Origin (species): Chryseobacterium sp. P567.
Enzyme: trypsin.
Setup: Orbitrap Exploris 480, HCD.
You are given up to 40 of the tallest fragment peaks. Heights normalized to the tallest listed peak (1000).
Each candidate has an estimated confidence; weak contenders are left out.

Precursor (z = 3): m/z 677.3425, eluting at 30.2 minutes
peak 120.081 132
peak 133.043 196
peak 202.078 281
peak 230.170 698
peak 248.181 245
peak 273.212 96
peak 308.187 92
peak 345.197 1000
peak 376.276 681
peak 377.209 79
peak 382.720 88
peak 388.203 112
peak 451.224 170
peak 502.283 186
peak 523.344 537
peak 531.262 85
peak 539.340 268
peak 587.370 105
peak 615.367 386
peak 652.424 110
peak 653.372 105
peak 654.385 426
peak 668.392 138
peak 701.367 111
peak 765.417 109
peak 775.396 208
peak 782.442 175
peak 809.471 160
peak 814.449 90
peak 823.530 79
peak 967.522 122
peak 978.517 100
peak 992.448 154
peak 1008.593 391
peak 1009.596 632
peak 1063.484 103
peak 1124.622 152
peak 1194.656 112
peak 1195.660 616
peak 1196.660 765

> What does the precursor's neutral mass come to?
Neutral mass: 2029.006 Da; formula: (m/z − 1.00728) × 3.

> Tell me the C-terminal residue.
Lysine, written K.

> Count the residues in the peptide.
Its length is 15 residues.

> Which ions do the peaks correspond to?
| m/z | ion |
|---|---|
| 376.276 | y(1) |
| 523.344 | y(2) |
| 654.385 | y(3) |
| 782.442 | y(4) |
| 967.522 | y(7) |
| 502.283 | b(3) |
| 615.367 | b(4) |
| 775.396 | b(5) |
| 992.448 | b(7) |
| 1063.484 | b(8) |
| 765.417 | y(4)-NH3 |
| 587.370 | a(4) |
| 120.081 | imm. F |
| 133.043 | imm. C(cam) |
| 230.170 | tag ion |

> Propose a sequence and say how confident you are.
[TMT6plex]-TNGLC[Carbamidomethyl]C[Carbamidomethyl]GAGGAQMFK[TMT6plex] - high